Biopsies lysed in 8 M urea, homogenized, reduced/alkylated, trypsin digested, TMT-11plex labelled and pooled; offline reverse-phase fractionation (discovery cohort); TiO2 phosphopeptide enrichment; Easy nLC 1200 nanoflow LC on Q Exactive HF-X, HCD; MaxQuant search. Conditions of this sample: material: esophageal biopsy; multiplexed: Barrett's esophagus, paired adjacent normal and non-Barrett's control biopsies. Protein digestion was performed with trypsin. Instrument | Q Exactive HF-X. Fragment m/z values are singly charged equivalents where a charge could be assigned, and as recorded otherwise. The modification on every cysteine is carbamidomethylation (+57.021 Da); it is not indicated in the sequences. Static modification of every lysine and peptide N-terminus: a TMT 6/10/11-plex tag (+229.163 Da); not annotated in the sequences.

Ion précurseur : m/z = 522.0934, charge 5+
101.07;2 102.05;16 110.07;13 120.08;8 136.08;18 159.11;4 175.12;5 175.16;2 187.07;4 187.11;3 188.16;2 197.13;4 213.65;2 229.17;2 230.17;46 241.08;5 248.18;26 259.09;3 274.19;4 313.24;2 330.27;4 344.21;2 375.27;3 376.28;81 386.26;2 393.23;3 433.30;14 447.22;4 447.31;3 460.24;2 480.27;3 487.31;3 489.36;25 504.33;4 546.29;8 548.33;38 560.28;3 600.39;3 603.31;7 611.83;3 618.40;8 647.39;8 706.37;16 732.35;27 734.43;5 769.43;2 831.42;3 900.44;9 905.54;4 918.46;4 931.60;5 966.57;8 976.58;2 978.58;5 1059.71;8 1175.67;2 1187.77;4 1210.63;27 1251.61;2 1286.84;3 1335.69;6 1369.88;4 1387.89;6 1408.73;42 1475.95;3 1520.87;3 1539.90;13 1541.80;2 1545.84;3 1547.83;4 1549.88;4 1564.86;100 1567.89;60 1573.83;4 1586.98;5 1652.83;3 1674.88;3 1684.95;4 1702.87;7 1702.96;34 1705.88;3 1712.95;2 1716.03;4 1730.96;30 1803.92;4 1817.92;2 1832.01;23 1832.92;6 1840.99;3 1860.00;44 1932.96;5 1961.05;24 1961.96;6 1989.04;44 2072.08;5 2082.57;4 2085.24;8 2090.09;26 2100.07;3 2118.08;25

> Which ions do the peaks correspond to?
376.28 is y1+, 489.36 is y2+, 618.40 is y3+, 393.23 is b1+, 480.27 is b2+, 966.57 is b4+, 1210.63 is b6+, 1567.89 is b7+, 1730.96 is b8+, 1860.00 is b9+, 1989.04 is b10+, 2118.08 is b11+, 600.39 is y3-H2O+, 1549.88 is b7-H2O+, 1712.95 is b8-H2O+, 2100.07 is b11-H2O+, 1539.90 is a7+, 1702.96 is a8+, 1832.01 is a9+, 1961.05 is a10+, 2090.09 is a11+, 102.05 is imm(E), 136.08 is imm(Y), 230.17 is whole tag

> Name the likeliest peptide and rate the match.
YSEKEDKYEEEIK, 0.99

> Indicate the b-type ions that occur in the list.
b1, b2, b4, b6, b7, b8, b9, b10 and b11.

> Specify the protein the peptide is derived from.
Tropomyosin alpha-4 chain (TPM4, P67936), residues 178 to 190.